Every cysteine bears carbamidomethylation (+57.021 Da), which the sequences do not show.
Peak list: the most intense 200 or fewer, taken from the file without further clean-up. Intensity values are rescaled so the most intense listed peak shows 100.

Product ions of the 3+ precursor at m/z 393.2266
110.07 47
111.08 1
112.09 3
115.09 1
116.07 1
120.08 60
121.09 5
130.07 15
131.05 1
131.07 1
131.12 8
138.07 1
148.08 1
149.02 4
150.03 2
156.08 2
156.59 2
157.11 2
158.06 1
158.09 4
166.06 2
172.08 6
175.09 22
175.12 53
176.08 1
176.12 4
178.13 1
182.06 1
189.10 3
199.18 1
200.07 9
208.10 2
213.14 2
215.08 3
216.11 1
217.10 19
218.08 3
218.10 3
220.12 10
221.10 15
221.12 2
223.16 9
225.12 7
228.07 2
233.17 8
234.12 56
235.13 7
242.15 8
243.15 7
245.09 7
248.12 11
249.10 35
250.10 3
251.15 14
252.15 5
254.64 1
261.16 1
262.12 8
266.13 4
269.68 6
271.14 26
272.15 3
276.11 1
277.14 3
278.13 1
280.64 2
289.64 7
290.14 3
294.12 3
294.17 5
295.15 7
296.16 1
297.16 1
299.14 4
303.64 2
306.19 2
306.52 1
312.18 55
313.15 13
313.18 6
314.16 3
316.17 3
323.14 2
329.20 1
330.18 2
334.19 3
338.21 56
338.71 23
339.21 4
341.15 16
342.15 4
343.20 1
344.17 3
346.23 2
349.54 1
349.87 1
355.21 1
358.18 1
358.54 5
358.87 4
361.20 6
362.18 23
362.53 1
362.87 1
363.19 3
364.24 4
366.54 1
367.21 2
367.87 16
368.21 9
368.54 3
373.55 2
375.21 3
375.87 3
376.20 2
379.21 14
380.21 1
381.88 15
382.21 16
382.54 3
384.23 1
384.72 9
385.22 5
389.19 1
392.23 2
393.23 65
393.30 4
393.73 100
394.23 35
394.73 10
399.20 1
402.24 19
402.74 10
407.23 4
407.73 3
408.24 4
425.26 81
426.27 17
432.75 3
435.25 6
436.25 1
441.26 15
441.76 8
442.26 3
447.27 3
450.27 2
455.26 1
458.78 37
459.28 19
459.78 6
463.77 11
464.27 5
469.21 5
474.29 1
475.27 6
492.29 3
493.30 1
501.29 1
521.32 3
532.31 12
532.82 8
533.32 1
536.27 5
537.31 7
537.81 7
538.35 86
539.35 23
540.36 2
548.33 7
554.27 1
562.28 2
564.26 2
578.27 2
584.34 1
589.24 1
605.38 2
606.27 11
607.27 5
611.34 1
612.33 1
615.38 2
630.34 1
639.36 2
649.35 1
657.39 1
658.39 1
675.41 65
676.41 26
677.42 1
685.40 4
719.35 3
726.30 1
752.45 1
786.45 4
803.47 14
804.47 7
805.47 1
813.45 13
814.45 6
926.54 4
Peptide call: NFLQHLLHR
Confidence in the match: high
Also possible: nothing close
PTMs: none
Molecular formula: C54H84N18O12
Matched intensity: 52%
From protein: E3 ubiquitin-protein ligase RNF166 (RNF166, Q96A37)
Protein's organism: Homo sapiens
Residues whose order the peaks leave open: none
Marked peaks:
m/z 110.07: imm H
m/z 111.08: imm H iso1
m/z 112.09: imm R-NH3
m/z 120.08: imm F
m/z 121.09: imm F iso1
m/z 156.59: y2++
m/z 157.11: y1-H2O+
m/z 158.09: y1-NH3+
m/z 175.12: y1+
m/z 176.12: y1+ iso1
m/z 213.14: y3++
m/z 223.16: internal HL-CO
m/z 234.12: a2+
m/z 235.13: a2+ iso1
m/z 242.15: internal LQ
m/z 245.09: b2-NH3+
m/z 251.15: internal HL
m/z 261.16: y4-NH3++
m/z 262.12: b2+
m/z 266.13: internal QH
m/z 269.68: y4++
m/z 294.17: y2-H2O+
m/z 295.15: y2-NH3+
m/z 296.16: y2-NH3+ iso1
m/z 306.19: y7+++
m/z 306.52: y7+++ iso1
m/z 312.18: y2+
m/z 313.18: y2+ iso1
m/z 338.21: y5++
m/z 338.71: y5++ iso1
m/z 339.21: y5++ iso2
m/z 355.21: y8+++
m/z 358.18: b3-NH3+
m/z 364.24: internal HLL
m/z 375.21: b3+
m/z 379.21: internal LQH
m/z 380.21: internal LQH iso1
m/z 402.24: y6++
m/z 402.74: y6++ iso1
m/z 408.24: y3-NH3+
m/z 425.26: y3+
m/z 426.27: y3+ iso1
m/z 450.27: y7-NH3++
m/z 458.78: y7++
m/z 459.28: y7++ iso1
m/z 459.78: y7++ iso2
m/z 492.29: internal LQHL
m/z 493.30: internal LQHL iso1
m/z 501.29: internal HLLH
m/z 521.32: y4-NH3+
m/z 532.31: y8++
m/z 532.82: y8++ iso1
m/z 533.32: y8++ iso2
m/z 538.35: y4+
m/z 539.35: y4+ iso1
m/z 540.36: y4+ iso2
m/z 658.39: y5-NH3+
m/z 675.41: y5+
m/z 676.41: y5+ iso1
m/z 677.42: y5+ iso2
m/z 803.47: y6+
m/z 804.47: y6+ iso1
m/z 805.47: y6+ iso2

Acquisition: Sample from Homo sapiens. Fragmentation method: HCD.